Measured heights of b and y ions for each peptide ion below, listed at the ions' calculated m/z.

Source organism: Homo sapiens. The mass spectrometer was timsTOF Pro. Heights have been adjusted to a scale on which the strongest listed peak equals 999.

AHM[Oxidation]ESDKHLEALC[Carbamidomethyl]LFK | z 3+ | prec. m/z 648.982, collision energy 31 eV
209.103;999[b2]  294.181;404[y2]  356.139;147[b3]
407.265;519[y3]  476.701;300[b8^2]  485.181;317[b4]
497.276;410[y8^2]  533.243;726[b9^2]  565.805;868[y9^2]
567.296;344[y4]  572.213;126[b5]  597.764;393[b10^2]
629.852;884[y10^2]  633.283;322[b11^2]  680.380;426[y5]
687.240;180[b6]  687.366;235[y11^2]  689.825;442[b12^2]
730.882;333[y12^2]  751.417;442[y6]  769.840;115[b13^2]
795.403;126[y13^2]  815.335;470[b7]  826.382;349[b14^2]
868.921;742[y14^2]  880.460;470[y7]  899.916;590[b15^2]
993.544;666[y8]  1194.521;136[b10]

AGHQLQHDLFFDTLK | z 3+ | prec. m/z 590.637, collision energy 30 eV
260.197;358[y2]  266.125;729[b3]  361.245;263[y3]
386.696;851[b7^2]  394.183;999[b4]  444.210;479[b8^2]
476.271;641[y4]  500.752;992[b9^2]  507.267;830[b5]
568.293;729[y9^2]  574.286;304[b10^2]  623.340;412[y5]
632.322;493[y10^2]  635.326;317[b6]  688.864;331[y11^2]
705.333;358[b12^2]  752.893;459[y12^2]  755.857;371[b13^2]
770.408;540[y6]  772.385;580[b7]  821.423;641[y13^2]
849.934;162[y14^2]  883.492;74[y7]  887.412;74[b8]
998.519;263[y8]  1000.496;243[b9]  1135.578;74[y9]
1147.564;155[b10]

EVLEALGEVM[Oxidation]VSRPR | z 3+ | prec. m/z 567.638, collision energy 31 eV
229.118;289[b2]  272.172;606[y2]  307.690;491[y5^2]
428.273;121[y3]  430.742;704[y7^2]  495.263;578[y8^2]
515.305;312[y4]  523.774;999[y9^2]  542.282;312[b5]
580.316;757[y10^2]  614.373;318[y5]  615.835;883[y11^2]
655.366;115[b6]  680.356;364[y12^2]  712.388;156[b7]
736.898;704[y13^2]  786.432;225[y14^2]  1046.541;185[y9]

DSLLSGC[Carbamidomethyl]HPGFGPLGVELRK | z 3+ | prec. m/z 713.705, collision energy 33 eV
316.150;549[b3]  416.298;165[y3]  429.234;311[b4]
456.287;159[y8^2]  516.266;522[b5]  545.341;370[y4]
586.843;384[y11^2]  635.369;384[y12^2]  644.409;318[y5]
701.430;66[y6]  719.843;377[b14^2]  812.425;681[y15^2]
814.515;324[y7]  855.941;536[y16^2]  911.567;589[y8]
912.483;999[y17^2]  969.025;542[y18^2]  1024.452;430[b10]
1171.520;344[b11]  1228.542;284[b12]  1269.731;73[y12]
1438.678;66[b14]

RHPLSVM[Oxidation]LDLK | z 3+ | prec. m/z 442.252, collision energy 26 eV
252.656;605[b4^2]  260.197;394[y2]  294.167;999[b2]
296.172;561[b5^2]  345.706;80[b6^2]  375.224;197[y3]
391.220;394[b3]  411.225;153[y7^2]  419.224;561[b7^2]
488.308;561[y4]  504.304;372[b4]  533.279;262[b9^2]
589.821;160[b10^2]  591.336;787[b5]  635.343;284[y5]
690.405;270[b6]  734.412;335[y6]  821.444;321[y7]
934.528;430[y8]  1065.551;87[b9]

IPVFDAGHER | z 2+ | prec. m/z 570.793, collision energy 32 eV
211.144;168[b2]  304.162;238[y2]  310.213;46[b3]
441.220;179[y3]  457.281;109[b4]  498.242;326[y4]
569.279;964[y5]  572.308;105[b5]  684.306;760[y6]
831.374;999[y7]  930.443;463[y8]  1027.496;235[y9]

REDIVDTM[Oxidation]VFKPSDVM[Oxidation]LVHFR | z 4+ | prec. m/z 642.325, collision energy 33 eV
230.127;205[y3^2]  279.661;216[y4^2]  286.151;162[b2]
307.169;205[b5^2]  322.187;127[y2]  401.178;567[b3]
409.721;319[y6^2]  415.206;208[b7^2]  459.246;999[y3]
459.255;92[y7^2]  488.724;564[b8^2]  514.262;851[b4]
516.768;278[y8^2]  538.258;189[b9^2]  558.315;483[y4]
560.284;127[y9^2]  608.811;500[y10^2]  613.330;332[b5]
671.399;516[y5]  672.858;157[y11^2]  675.840;135[b11^2]
724.366;192[b12^2]  728.357;559[b6]  746.392;57[y12^2]
767.882;170[b13^2]  795.927;194[y13^2]  818.434;127[y6]
825.396;472[b14^2]  829.405;205[b7]  869.444;84[y14^2]
874.930;246[b15^2]  917.503;70[y7]  919.968;154[y15^2]
948.448;130[b16^2]  976.440;140[b8]  1004.990;130[b17^2]
1032.530;135[y8]  1054.524;132[b18^2]  1075.509;146[b9]
1119.562;27[y9]  1196.587;143[b20^2]  1216.614;27[y10]
1222.577;146[b10]  1350.672;116[b11]

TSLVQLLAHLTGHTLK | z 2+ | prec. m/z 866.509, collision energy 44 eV
189.087;854[b2]  260.197;301[y2]  302.171;989[b3]
361.245;466[y3]  401.239;650[b4]  498.303;359[y4]
529.298;999[b5]  555.325;640[y5]  642.382;601[b6]
656.373;979[y6]  755.466;427[b7]  769.457;621[y7]
826.503;417[b8]  906.516;611[y8]  963.562;475[b9]
977.553;834[y9]  1076.646;437[b10]  1090.637;485[y10]
1177.694;116[b11]  1203.721;378[y11]  1331.779;340[y12]

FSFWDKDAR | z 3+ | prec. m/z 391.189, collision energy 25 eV
246.156;790[y2]  361.183;565[y3]  395.696;467[y6^2]
469.230;368[y7^2]  489.278;686[y4]  512.746;335[y8^2]
604.305;999[y5]  790.384;900[y6]

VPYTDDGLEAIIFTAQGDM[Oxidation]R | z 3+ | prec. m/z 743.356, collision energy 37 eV
322.154;707[y2]  437.181;539[y3]  471.211;518[y8^2]
494.203;532[y4]  622.261;518[y5]  684.335;153[y12^2]
691.293;87[b6]  693.298;999[y6]  748.315;423[b7]
794.346;737[y7]  861.399;539[b8]  941.415;933[y8]
990.441;372[b9]  1054.499;430[y9]  1061.479;314[b10]
1167.583;182[y10]  1174.563;350[b11]  1287.647;109[b12]

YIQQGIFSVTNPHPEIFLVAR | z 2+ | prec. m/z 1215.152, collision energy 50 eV
405.213;999[b3]  458.309;643[y4]  533.272;694[b4]
590.293;965[b5]  605.377;237[y5]  703.377;610[b6]
718.461;643[y6]  850.446;660[b7]  944.556;745[y8]
1036.546;491[b9]  1081.615;372[y9]  1137.594;474[b10]
1178.668;830[y10]  1292.711;880[y11]  1393.759;169[y12]